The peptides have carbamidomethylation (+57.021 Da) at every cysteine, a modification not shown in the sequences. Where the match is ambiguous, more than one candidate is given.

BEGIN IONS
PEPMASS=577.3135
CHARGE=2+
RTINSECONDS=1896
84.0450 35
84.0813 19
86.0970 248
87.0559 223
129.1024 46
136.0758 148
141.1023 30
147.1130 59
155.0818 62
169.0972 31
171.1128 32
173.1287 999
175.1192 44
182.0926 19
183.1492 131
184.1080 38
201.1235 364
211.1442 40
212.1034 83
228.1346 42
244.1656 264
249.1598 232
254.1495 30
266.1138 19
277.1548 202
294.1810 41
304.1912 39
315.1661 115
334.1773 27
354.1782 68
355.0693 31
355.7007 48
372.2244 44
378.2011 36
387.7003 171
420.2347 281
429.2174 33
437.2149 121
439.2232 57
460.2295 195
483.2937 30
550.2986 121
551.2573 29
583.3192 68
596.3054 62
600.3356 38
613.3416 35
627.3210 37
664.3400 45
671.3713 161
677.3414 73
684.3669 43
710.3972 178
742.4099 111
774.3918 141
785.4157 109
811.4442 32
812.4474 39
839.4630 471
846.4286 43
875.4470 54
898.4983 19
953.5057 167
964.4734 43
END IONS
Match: SINPAANT(fo)IPK
Confidence: 85%
Lower-ranked matches: nothing close
Molecular formula: C50H84N14O17
Calculated monoisotopic mass: 1152.6139 Da
Protein: Phycobilisome rod-core linker polypeptide CpcG (cpcG, P73093)
Species: Synechocystis sp.
Residues whose order the peaks leave open: S1-I2, N7-I9
Fragment matches:
84.0813 → imm(K-NH3)
86.0970 → imm(L/I)
87.0559 → imm(N)
129.1024 → y1-H2O
141.1023 → int PA-CO
147.1130 → y1
169.0972 → int PA
173.1287 → a2
183.1492 → int IP-CO
184.1080 → int NP-CO
201.1235 → b2
211.1442 → int IP
212.1034 → int NP
228.1346 → int IN
244.1656 → y2
315.1661 → b3
354.1782 → int NPAA
420.2347 → y8++
596.3054 → int PAANT(fo)I
600.3356 → y5
671.3713 → y6
742.4099 → y7
839.4630 → y8
953.5057 → y9

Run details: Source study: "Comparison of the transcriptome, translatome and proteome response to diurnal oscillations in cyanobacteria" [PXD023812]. Sample organism: Synechocystis sp. PCC 6803 substr. GT-I. The sample: strain: PCC 6803 substrain GT-I; material: cells; medium: BG-11; setting: turbidostat photobioreactor, artificial day-night light regime, 7% CO2. The digesting enzyme was trypsin. Instrument: Q Exactive HF (fragmentation by HCD).